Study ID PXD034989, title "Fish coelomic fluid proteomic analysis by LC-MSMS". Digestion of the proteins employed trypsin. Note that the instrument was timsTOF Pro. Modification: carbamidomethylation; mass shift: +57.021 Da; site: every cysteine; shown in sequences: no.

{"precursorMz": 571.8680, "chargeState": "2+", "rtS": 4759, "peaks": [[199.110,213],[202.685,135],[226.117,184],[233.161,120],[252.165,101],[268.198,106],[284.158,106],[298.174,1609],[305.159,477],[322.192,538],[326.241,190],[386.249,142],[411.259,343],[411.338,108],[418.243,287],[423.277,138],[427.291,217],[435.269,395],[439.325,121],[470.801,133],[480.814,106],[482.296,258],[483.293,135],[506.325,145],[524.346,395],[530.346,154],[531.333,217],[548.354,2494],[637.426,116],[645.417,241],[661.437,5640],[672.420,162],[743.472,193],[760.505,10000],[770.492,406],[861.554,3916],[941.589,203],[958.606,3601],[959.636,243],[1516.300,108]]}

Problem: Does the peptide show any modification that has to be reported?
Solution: Negative.

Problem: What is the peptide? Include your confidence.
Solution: LATVIPLIFR (99%)

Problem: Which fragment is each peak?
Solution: y(2)-NH3+ at 305.159; y(2)+ at 322.192; int TVIP at 411.259; y(3)-NH3+ at 418.243; y(3)+ at 435.269; y(8)-H2O++ at 470.801; y(9)-H2O++ at 506.325; y(4)-H2O+ at 530.346; y(4)-NH3+ at 531.333; y(4)+ at 548.354; y(5)+ at 645.417; y(8)-NH3+ at 941.589; y(8)+ at 958.606

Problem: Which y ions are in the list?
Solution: y2, y3, y4, y5 and y8.

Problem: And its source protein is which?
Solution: HECT-type E3 ubiquitin transferase (LOC115150110, A0A674BE16, Salmo trutta), residues 58 to 67.

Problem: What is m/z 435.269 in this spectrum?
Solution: The ion y(3)+ accounts for m/z 435.269: the last 3 residues (IFR), charge 1+.